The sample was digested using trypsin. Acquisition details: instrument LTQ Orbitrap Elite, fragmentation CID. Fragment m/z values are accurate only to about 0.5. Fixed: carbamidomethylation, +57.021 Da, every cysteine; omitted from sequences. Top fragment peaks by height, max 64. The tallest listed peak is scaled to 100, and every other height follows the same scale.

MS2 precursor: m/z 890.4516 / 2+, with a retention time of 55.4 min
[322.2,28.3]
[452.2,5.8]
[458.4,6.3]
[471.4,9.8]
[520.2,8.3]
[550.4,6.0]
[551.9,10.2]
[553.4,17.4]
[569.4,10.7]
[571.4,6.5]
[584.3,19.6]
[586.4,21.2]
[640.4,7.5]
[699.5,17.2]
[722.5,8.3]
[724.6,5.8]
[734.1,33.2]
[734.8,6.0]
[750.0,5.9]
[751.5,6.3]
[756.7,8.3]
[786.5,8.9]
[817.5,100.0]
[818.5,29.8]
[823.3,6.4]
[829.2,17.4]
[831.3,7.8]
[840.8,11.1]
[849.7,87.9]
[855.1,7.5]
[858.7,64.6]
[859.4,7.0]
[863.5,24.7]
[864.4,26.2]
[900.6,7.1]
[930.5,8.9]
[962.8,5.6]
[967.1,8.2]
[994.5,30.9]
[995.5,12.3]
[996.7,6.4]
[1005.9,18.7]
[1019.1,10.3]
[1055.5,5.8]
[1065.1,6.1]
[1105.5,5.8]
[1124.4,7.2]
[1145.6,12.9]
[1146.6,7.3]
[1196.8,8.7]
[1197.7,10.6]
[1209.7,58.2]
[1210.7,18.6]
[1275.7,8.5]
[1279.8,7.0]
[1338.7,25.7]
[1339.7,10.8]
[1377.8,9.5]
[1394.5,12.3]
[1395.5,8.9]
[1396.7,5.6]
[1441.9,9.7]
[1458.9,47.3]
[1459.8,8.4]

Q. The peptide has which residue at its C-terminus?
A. The residue is arginine (R).

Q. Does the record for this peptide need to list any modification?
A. Yes, namely oxidation on M12.

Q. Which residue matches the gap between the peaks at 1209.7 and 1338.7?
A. Measured gap 129.0 versus residue mass 129.0: a match to glutamate (E).

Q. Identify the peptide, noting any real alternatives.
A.
1) EALKESQLPTVM(ox)DFR (confidence 0.99)

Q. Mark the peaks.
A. 322.2 y2, 584.3 y4, 994.5 y8, 1209.7 y10, 1338.7 y11, 734.1 y12 2+, 571.4 b5, 786.5 b7, 1196.8 b11, 1458.9 b13, 863.5 y7-H2O, 864.4 y7-NH3, 1105.5 y9-NH3, 553.4 b5-H2O, 640.4 b6-H2O, 995.5 y8 M+1, 1210.7 y10 M+1, 1339.7 y11 M+1, 1459.8 b13 M+1

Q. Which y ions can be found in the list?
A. y2, y4, y8, y10, y11 and y12.

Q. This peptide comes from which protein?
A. Apolipoprotein B-100 (APOB, P04114), residues 617 to 631.

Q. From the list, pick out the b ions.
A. b5, b7, b11 and b13.

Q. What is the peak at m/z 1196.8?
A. The annotation at m/z 1196.8 is b11, which stands for the first 11 residues (EALKESQLPTV), charge 1+.